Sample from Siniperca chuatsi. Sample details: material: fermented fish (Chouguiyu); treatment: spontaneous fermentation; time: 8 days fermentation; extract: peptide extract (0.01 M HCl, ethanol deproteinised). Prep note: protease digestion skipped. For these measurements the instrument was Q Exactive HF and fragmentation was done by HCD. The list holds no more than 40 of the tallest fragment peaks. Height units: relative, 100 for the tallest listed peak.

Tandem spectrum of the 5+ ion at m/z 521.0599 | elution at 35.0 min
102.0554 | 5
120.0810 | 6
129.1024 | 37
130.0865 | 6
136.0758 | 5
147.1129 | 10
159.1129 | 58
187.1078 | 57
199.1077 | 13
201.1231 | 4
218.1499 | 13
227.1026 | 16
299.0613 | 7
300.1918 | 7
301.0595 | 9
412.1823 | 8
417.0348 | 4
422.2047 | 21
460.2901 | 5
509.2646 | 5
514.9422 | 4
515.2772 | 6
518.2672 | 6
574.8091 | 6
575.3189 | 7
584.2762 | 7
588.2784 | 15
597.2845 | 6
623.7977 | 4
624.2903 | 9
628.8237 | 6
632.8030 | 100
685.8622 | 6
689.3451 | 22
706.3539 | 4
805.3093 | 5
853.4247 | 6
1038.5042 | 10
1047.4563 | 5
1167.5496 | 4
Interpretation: KMKNSYEESLDQLETMKRENK
Posterior probability: 60%
Neutral mass: 2600.263 Da
Explained peaks: 102.0554 immonium E | 129.1024 y1-H2O | 130.0865 b3 3+ | 136.0758 immonium Y | 147.1129 y1 | 509.2646 y8-H2O 2+ | 518.2672 y8 2+ | 574.8091 y9 2+ | 597.2845 b10-NH3 2+
Likely interfering peptide: SVIPEGQFMDNKKA [z=3] - 187.1078 b2 | 218.1499 y2 | 300.1918 b3 | 460.2901 y4 | 575.3189 y5 | 706.3539 y6 | 853.4247 y7 | 1038.5042 y9 | 1167.5496 y10